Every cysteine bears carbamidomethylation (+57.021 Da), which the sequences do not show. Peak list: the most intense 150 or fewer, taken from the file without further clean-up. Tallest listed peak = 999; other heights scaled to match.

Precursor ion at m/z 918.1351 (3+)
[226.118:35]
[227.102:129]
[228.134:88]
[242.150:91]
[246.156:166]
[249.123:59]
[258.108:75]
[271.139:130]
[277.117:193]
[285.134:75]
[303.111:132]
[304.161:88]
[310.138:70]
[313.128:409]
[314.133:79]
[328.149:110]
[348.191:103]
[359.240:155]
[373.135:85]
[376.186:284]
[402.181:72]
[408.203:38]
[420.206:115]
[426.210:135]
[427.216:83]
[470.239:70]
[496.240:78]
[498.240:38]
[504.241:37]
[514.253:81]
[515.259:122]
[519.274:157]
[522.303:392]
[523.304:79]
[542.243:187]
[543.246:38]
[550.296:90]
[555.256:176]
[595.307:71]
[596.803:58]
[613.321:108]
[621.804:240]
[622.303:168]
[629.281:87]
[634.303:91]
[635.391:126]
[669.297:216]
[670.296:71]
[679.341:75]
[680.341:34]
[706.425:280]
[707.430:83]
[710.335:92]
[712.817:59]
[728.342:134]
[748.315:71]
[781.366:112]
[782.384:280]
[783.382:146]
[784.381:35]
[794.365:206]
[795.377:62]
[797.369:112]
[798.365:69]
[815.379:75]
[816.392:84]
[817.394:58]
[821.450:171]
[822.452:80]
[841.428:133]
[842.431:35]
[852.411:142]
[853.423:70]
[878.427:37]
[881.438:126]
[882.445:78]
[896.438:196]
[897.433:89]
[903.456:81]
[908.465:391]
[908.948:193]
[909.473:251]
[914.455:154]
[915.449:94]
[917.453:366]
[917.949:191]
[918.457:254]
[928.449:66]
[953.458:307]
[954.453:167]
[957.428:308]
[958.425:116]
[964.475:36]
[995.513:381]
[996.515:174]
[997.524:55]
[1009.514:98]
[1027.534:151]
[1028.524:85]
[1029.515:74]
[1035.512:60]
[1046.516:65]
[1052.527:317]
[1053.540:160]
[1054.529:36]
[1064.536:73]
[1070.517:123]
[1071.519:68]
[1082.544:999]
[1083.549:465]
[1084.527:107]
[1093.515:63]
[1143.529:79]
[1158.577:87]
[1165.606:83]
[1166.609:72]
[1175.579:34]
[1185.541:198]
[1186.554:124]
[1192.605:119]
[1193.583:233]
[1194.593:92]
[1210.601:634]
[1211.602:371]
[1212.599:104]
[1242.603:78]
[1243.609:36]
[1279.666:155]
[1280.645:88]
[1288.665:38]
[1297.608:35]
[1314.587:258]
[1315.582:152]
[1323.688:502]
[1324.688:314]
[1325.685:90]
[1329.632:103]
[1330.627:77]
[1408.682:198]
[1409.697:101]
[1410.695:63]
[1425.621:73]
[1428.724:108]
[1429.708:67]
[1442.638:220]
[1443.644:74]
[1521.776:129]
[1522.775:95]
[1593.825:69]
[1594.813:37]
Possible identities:
1. VSPETVDSVIMGNVLQSSSDAIYLAR as its M+1 isotope (fairly high)
Elemental formula: C118H195N31O42S
Backbone bonds with an ion: 18 of 25
Protein: 3-ketoacyl-CoA thiolase, mitochondrial (ACAA2, P42765)
Location: 46-71
Ions assigned:
- 246.156: y2+
- 271.139: int. GNV
- 303.111: int. MGN
- 310.138: int. PET-H2O
- 314.133: int. SPE
- 328.149: int. PET
- 348.191: int. AIY
- 359.240: y3+
- 402.181: int. MGNV
- 427.216: int. PETV
- 496.240: b5-H2O+
- 514.253: b5+
- 515.259: b5+ isotope
- 522.303: y4+
- 523.304: y4+ isotope
- 542.243: int. PETVD
- 543.246: int. PETVD isotope
- 595.307: b6-H2O+
- 596.803: y11-H2O++
- 613.321: b6+
- 629.281: int. PETVDS
- 635.391: y5+
- 706.425: y6+
- 707.430: y6+ isotope
- 710.335: b7-H2O+
- 728.342: b7+
- 797.369: b8-H2O+
- 798.365: b8-H2O+ isotope
- 815.379: b8+
- 821.450: y7+
- 822.452: y7+ isotope
- 896.438: b9-H2O+
- 914.455: b9+
- 995.513: y9+
- 996.515: y9+ isotope
- 997.524: y9+ 2nd isotope
- 1009.514: b10-H2O+
- 1027.534: b10+
- 1064.536: y10-H2O+
- 1082.544: y10+
- 1083.549: y10+ isotope
- 1158.577: b11+
- 1192.605: y11-H2O+
- 1193.583: y11-NH3+
- 1194.593: y11-NH3+ isotope
- 1210.601: y11+
- 1211.602: y11+ isotope
- 1212.599: y11+ 2nd isotope
- 1323.688: y12+
- 1324.688: y12+ isotope
- 1325.685: y12+ 2nd isotope
- 1329.632: b13+
- 1330.627: b13+ isotope
- 1428.724: b14+
- 1593.825: y15+

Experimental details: Origin (species): Homo sapiens. Sample conditions: material: colon mucosal biopsy (sigmoid colon); clinical group: healthy; treatment: formalin-fixed paraffin-embedded; time: 30 min at room temperature before stabilization; method: label-free nanoLC-MS/MS, Q Exactive Plus, positive HCD. The digestion used trypsin. Fragmentation | HCD.